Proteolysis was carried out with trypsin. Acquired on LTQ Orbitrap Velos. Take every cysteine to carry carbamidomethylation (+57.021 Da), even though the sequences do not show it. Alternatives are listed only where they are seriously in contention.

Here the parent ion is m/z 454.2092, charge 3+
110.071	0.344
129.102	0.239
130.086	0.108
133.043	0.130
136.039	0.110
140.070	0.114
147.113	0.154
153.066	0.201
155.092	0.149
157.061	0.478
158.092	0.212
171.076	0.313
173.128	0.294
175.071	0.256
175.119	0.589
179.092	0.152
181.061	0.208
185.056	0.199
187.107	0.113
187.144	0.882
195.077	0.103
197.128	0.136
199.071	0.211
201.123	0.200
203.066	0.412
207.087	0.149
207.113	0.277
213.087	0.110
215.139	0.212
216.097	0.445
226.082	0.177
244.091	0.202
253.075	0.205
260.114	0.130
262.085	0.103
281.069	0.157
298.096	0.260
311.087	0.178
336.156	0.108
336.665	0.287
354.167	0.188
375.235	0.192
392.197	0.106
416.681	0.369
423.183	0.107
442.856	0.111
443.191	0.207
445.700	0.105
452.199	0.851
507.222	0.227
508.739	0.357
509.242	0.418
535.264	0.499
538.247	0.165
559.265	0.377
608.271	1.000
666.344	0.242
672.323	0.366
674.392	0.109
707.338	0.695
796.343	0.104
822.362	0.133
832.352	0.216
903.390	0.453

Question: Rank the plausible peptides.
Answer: NETIACHCTVR
Reliability: secure

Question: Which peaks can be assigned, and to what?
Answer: imm(H) (110.07), imm(C(cam)) (133.04), y1-NH3 (158.09), y1 (175.12), a2 (216.10), b2-H2O (226.08), b2 (244.09), y5(2+) (336.67), y3 (375.24), y6(2+) (416.68), y7-H2O(2+) (443.19), y7(2+) (452.20), y8(2+) (508.74), y8(2+) iso1 (509.24), y4 (535.26), y9(2+) (559.27), y5 (672.32), y6 (832.35), y7 (903.39)

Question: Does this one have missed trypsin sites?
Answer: There are none.

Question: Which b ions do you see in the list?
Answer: b2.

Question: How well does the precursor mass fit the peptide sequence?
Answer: Theory gives m/z 454.2081; the error is then +2.5 ppm.

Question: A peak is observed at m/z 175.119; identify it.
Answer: m/z 175.119 represents y1, namely the last residue (R), charge 1+.